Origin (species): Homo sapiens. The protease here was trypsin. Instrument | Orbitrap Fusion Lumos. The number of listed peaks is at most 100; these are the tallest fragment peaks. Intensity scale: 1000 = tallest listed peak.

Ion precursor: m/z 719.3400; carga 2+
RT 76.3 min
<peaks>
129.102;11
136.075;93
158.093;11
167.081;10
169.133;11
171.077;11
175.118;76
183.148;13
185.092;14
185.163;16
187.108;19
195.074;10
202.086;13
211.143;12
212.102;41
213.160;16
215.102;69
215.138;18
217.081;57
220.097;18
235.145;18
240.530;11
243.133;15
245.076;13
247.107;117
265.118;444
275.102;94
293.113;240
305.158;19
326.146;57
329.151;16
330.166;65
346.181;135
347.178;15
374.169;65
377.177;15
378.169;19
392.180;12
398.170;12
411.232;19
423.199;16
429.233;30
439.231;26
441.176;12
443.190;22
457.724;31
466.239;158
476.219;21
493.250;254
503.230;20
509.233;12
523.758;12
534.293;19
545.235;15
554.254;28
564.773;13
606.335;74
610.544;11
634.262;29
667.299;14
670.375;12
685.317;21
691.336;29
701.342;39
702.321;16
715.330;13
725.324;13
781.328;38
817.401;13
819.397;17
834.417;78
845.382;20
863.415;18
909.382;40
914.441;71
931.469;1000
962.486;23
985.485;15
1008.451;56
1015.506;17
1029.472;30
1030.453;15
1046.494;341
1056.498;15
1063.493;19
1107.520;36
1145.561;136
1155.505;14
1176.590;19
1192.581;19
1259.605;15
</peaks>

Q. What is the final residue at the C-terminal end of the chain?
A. It is arginine (R).

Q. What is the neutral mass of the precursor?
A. The m/z less the proton mass (1.00728), all multiplied by 2, is 1436.665 Da.

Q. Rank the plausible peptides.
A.
1. EYVDPNNIFGNR | 99%

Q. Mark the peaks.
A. imm. Y = 136.075, y1-NH3 = 158.093, y1 = 175.118, int VD-CO = 187.108, int PN = 212.102, int VD = 215.102, a2 = 265.118, b2-H2O = 275.102, b2 = 293.113, int PNN = 326.146, y3-NH3 = 329.151, y3 = 346.181, b3-H2O = 374.169, b3 = 392.180, int PNNI = 439.231, y8-NH3²⁺ = 457.724, y8²⁺ = 466.239, y4-NH3 = 476.219, y4 = 493.250, y9²⁺ = 523.758, y10-NH3²⁺ = 564.773, y5 = 606.335, y7-NH3 = 817.401, y7 = 834.417, y8-NH3 = 914.441, y8 = 931.469, y9-NH3 = 1029.472, y9 = 1046.494, y10 = 1145.561